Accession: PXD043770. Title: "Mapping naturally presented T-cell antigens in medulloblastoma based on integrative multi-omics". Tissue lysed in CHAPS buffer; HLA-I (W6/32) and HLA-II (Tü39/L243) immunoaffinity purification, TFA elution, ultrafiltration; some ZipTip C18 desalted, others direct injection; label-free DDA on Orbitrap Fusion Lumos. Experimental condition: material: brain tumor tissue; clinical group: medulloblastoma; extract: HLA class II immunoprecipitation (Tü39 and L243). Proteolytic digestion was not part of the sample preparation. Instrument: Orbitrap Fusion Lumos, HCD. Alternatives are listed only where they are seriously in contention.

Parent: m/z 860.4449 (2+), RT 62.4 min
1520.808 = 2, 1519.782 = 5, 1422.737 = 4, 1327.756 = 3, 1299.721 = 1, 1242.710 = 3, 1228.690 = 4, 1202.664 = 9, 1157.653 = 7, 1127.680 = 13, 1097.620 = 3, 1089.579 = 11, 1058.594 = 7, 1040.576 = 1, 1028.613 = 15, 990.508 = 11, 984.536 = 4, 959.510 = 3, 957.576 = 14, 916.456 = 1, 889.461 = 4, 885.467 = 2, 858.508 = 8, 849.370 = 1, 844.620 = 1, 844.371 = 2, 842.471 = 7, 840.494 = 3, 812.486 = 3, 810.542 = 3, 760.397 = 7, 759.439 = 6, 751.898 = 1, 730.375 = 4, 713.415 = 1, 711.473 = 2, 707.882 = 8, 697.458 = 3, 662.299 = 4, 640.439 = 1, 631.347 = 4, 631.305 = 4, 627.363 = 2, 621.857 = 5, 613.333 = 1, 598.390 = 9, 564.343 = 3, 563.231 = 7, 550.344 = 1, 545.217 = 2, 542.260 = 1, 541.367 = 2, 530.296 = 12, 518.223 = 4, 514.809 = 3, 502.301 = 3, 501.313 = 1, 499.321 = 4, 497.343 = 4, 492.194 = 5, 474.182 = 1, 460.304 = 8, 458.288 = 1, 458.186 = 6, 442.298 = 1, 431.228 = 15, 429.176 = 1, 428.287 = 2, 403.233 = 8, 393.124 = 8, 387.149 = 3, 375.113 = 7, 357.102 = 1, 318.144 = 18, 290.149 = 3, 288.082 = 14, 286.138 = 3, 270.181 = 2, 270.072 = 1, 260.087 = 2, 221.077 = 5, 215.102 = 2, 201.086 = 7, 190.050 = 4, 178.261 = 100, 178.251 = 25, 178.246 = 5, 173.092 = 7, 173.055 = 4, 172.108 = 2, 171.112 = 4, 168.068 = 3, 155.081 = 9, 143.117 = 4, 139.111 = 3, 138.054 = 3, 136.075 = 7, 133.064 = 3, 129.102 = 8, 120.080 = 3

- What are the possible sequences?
  AEPGYLVTKVVAVDGDS - confident

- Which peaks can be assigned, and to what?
  221.08 y2, 393.12 y4, 492.19 y5, 563.23 y6, 662.30 y7, 889.46 y9, 990.51 y10, 1089.58 y11, 1202.66 y12, 1422.74 y14, 1519.78 y15, 760.40 y15^2, 201.09 b2, 518.22 b5, 631.31 b6, 730.38 b7, 959.51 b9, 1058.59 b10, 1157.65 b11, 1228.69 b12, 1327.76 b13, 260.09 y3-H2O, 375.11 y4-H2O, 474.18 y5-H2O, 545.22 y6-H2O, 751.90 y15-NH3^2, 1040.58 b10-H2O, 173.09 a2, 270.18 int VVA, 286.14 int AVD, 288.08 int DGD, 318.14 int PGY, 387.15 int VDGD, 428.29 int VTKV, 431.23 int PGYL, 442.30 int LVTK, 530.30 int PGYLV, 631.35 int PGYLVT, 136.08 Imm-Y

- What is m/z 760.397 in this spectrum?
  At m/z 760.397: y15^2, corresponding to the last 15 residues (PGYLVTKVVAVDGDS), charge 2+.

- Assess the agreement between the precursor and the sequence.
  Using the theoretical m/z of 860.4436, one obtains an error of +1.5 ppm.

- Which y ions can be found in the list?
  y2, y4, y5, y6, y7, y9, y10, y11, y12, y14 and y15.